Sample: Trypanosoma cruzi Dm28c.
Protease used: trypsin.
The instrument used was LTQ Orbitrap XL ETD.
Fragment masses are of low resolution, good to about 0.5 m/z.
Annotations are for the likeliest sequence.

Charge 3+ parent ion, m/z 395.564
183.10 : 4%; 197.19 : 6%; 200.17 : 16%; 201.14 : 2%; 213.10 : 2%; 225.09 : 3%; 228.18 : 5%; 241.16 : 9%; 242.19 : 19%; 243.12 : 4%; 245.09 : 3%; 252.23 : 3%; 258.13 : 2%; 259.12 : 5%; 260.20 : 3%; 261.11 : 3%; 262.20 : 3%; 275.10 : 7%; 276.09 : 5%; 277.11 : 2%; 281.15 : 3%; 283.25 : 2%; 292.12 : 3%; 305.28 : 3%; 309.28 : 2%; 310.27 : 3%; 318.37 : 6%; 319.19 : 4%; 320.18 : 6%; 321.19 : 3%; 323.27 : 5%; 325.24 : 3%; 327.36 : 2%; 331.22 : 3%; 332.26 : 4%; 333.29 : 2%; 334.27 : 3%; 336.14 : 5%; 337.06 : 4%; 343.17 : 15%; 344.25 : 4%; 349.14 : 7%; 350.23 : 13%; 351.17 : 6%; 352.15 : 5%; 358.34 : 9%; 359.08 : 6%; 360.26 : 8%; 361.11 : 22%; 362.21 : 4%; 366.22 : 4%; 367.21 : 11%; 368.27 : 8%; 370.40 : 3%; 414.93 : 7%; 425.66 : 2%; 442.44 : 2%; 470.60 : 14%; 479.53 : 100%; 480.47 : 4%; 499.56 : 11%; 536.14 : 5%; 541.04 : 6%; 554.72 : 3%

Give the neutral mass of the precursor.
1183.670 Da; that is (m/z − 1.00728) times 3.

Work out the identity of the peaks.
343.17 y3 | 479.53 y8++ | 200.17 a2 | 470.60 b8++ or y8-H2O++

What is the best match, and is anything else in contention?
NIEIPFKPAR (fairly high)

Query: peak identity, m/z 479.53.
The ion observed at m/z 479.53 is y8++. It represents the last 8 residues (EIPFKPAR), charge 2+.

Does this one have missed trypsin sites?
Zero.

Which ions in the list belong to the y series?
y3 and y8.

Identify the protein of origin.
Aconitate hydratase (TCDM_02343, V5B6G9), residues 85 to 94.